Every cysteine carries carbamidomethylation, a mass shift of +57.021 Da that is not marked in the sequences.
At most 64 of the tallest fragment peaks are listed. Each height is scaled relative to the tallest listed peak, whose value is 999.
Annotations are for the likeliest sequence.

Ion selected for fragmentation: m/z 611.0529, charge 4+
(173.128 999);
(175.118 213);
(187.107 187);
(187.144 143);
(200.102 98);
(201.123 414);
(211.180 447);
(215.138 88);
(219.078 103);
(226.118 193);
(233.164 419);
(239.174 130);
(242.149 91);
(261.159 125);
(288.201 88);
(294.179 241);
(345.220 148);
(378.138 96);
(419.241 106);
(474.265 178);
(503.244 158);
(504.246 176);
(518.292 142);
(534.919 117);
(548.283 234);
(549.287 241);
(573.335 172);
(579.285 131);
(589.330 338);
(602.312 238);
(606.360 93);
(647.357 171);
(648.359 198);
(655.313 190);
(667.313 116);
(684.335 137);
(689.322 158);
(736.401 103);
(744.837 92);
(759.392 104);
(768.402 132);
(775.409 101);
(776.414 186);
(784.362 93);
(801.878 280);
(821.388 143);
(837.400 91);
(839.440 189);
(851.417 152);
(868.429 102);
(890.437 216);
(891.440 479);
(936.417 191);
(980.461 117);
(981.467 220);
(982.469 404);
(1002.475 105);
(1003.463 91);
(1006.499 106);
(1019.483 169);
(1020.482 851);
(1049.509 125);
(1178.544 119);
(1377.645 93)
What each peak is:
mz,ion
294.179,y(2) +FK
684.335,y(5) +FNE
821.388,y(6) +H
936.417,y(7) +D
1049.509,y(8) +I
1178.544,y(9) +E
1377.645,y(11) +AQ
689.322,y(11)^2+
801.878,y(13)^2+ +PQ
534.919,y(13)^3+
837.400,y(14)^2+ +A
261.159,b(2) +FL
655.313,b(5) +QEH
768.402,b(6) +L
839.440,b(7) +A
667.313,y(5)-17
744.837,y(12)-17^2+
233.164,a(2)
419.241,internal-HLAP
Best match: FLQEHLAPQAQEIDHFNEFK
Match confidence: 0.99
Mods: none
Molecular formula: C112H161N29O33
Monoisotopic mass: 2440.1812 Da
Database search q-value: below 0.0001
Source protein: Isovaleryl-CoA dehydrogenase, mitochondrial (IVD, A0A8P0SE91)
Protein's organism: Canis lupus
Neutral mass: 2440.182 Da
Order not fixed by the main ion series: F1-L2, Q3-H5, P8-Q9, A10-Q11, F16-E18, F19-K20

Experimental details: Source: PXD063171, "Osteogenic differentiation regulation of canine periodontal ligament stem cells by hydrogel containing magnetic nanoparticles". Species of origin: Canis lupus lupus. Sample conditions: material: periodontal ligament stem cells. Digestion protease: trypsin. For these measurements the instrument was Q Exactive.